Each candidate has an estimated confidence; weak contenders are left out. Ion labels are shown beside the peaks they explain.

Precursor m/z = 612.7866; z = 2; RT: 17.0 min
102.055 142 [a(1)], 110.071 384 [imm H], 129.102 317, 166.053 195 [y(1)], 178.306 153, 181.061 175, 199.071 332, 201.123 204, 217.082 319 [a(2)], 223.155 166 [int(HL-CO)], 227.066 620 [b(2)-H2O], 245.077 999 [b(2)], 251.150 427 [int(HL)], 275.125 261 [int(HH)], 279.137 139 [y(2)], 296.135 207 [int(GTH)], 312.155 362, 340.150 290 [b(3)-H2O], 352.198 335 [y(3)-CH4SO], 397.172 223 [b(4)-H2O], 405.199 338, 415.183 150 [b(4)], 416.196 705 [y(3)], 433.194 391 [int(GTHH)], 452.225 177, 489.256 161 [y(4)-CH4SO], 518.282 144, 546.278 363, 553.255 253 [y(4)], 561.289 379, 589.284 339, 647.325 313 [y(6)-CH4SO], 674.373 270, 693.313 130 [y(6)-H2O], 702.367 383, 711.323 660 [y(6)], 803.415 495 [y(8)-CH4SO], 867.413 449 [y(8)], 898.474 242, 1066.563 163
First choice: EDIGVGTHHLM[Oxidation]
Confidence: 99%
Other possibilities: none close
PTMs: oxidation on M11
Share of listed intensity explained: 66%
Bond coverage: 8 of 10
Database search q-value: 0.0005
Measured neutral mass: 1223.559 Da

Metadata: Species of origin: Scylla paramamosain. Digested with trypsin. Fragmentation was carried out by HCD, with Orbitrap Fusion Lumos as the instrument.